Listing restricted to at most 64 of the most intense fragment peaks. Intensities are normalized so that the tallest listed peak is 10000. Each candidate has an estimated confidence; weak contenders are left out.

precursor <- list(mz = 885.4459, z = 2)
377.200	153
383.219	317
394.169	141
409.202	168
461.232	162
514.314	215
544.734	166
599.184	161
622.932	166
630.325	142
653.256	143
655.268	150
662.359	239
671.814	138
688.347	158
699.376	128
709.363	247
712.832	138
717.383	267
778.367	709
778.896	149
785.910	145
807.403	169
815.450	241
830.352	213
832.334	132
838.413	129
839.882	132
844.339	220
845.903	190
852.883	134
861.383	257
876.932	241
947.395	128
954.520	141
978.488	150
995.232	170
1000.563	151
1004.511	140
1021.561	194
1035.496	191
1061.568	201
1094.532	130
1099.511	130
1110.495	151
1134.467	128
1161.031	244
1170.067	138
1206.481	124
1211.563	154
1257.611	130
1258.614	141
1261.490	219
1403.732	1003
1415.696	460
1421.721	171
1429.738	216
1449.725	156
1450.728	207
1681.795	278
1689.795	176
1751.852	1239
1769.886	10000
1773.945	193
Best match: unassigned
Measured neutral mass: 1768.877 Da

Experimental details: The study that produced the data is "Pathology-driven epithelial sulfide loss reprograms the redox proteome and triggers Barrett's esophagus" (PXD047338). The sample material stems from Homo sapiens. Sample details: material: esophageal biopsy. The protein sample was treated with trypsin for digestion. The instrument in this experiment was timsTOF Pro 2.